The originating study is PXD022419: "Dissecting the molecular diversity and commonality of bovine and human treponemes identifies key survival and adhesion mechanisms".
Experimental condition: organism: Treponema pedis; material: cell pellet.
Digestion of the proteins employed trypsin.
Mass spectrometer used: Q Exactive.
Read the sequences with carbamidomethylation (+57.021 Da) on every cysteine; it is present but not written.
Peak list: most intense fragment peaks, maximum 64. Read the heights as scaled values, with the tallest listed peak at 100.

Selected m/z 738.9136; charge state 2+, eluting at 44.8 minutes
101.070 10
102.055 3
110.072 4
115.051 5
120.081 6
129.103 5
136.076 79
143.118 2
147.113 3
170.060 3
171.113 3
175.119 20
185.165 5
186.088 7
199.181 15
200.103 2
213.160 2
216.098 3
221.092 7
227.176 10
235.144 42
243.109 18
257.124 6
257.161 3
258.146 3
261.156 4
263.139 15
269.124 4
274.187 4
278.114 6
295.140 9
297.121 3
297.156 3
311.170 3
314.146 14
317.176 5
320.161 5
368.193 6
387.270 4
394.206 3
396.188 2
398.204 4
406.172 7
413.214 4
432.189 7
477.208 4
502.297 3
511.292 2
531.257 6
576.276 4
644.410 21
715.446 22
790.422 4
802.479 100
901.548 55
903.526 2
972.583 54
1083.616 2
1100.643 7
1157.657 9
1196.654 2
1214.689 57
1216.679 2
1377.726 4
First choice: VYGGQAVSAGSILVR 0.99
Chemical formula: C65H109N19O20; Bond coverage: 11 of 14; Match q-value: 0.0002; Protein: Large ribosomal subunit protein bL27 (rpmA, S5ZY44); Protein positions: 25-39; Measured neutral mass: 1475.813 Da
Ion assignments: Imm-Q = 101.070; internal GG = 115.051; Imm-Y = 136.076; internal AV-CO = 143.118; internal AV = 171.113; y1 = 175.119; internal LV-CO = 185.165; internal GQ = 186.088; internal IL-CO = 199.181; internal QA = 200.103; internal LV = 213.160; internal SAG = 216.098; internal YG = 221.092; internal IL = 227.176; a2 = 235.144; internal GGQ = 243.109; internal GQA = 257.124; y2-NH3 = 257.161; internal AVS = 258.146; b2 = 263.139; y2 = 274.187; internal YGG = 278.114; internal GGQA = 314.146; b3 = 320.161; y3 = 387.270; internal YGGQ = 406.172; b6 = 576.276; y6 = 644.410; y7 = 715.446; y8 = 802.479; y9 = 901.548; y10 = 972.583; y11-NH3 = 1083.616; y11 = 1100.643; y12 = 1157.657; y13 = 1214.689